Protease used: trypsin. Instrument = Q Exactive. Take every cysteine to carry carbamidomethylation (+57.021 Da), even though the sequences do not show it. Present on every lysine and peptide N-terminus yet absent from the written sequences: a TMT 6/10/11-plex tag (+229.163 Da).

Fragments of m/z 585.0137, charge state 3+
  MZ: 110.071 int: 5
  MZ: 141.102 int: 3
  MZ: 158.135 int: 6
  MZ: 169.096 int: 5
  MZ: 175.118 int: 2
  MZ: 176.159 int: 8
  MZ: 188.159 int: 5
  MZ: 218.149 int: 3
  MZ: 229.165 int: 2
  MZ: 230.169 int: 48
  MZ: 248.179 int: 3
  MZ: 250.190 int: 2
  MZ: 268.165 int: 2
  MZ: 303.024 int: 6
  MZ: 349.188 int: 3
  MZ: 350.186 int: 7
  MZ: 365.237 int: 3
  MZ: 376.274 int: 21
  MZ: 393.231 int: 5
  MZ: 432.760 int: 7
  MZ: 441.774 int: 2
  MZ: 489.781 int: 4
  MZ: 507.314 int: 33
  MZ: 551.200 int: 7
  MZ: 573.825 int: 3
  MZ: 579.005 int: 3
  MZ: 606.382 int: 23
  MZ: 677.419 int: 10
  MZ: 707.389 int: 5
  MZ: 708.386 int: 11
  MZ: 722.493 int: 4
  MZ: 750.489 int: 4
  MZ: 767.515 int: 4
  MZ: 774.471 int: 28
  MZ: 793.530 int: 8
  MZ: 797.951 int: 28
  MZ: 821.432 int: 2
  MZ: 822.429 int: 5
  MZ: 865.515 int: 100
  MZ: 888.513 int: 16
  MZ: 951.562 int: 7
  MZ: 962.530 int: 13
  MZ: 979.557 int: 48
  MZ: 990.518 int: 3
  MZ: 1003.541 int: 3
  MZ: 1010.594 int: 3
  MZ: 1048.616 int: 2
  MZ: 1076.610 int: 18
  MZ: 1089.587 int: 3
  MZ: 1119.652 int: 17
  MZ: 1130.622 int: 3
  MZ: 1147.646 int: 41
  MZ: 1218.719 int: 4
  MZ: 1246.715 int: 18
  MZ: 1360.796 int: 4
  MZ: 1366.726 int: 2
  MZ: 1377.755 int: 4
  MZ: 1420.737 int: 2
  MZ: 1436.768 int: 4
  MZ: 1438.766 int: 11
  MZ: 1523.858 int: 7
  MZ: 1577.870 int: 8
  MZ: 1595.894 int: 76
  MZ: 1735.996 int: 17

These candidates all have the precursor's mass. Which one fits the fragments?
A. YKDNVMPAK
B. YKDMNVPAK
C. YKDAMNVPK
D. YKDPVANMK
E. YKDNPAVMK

Option E: YKDNPAVMK.

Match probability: 0.99
Interpreted peaks: 865.515 b3 | 230.169 tag ion | 979.557 b4 | 1147.646 b6 | 507.314 y2 | 774.471 y5 | 606.382 y3 | 376.274 y1 | 1246.715 b7 | 1076.610 b5 | 1119.652 a6 | 888.513 y6 | 962.530 b4-NH3 | 677.419 y4 | 951.562 a4 | 169.096 int(PA) | 393.231 b1 | 1360.796 y8 | 1218.719 a7 | 750.489 b2 | 722.493 a2 | 1377.755 b8 | 365.237 a1 | 579.005 precursor-H2O 3+ | 141.102 int(PA-CO) | 1003.541 y7 | 1130.622 b6-NH3 | 1048.616 a5 | 268.165 int(PAV)